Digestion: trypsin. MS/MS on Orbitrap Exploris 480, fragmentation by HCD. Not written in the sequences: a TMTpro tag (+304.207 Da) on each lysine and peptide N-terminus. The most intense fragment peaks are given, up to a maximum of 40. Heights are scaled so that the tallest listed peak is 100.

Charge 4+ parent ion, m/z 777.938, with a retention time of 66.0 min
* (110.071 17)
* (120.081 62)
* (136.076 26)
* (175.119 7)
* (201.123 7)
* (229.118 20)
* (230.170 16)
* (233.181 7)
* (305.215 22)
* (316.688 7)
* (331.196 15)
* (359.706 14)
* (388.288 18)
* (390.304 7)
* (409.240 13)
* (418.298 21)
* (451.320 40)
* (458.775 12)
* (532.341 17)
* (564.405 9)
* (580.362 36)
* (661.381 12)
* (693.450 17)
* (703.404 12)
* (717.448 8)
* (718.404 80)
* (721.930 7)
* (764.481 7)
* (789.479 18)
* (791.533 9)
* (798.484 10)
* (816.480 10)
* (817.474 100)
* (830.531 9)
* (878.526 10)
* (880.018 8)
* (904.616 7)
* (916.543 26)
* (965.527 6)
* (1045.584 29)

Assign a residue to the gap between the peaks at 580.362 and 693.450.
The gap comes to 113.088. The residue that fits is leucine or isoleucine (L/I), residue mass 113.084.

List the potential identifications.
#1 LNEGVVEFASYGDLKNAIEK (0.99)

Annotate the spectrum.
imm. F 120.081, imm. Y 136.076, int(VE-CO) 201.123, int(VE) 229.118, intact tag 305.215, a1 390.304, b1 418.298, y1 451.320, b2 532.341, y2 580.362, b3 661.381, y3 693.450, b4 718.404, y4 764.481, y9-H2O++ 789.479, y9++ 798.484, b5 817.474, y5 878.526, y10++ 880.018, b6 916.543, b7 1045.584

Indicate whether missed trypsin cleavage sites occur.
The missed-cleavage count is 1, with no cut after K15.

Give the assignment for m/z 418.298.
m/z 418.298 is due to b1, that is, the first residue (L), charge 1+.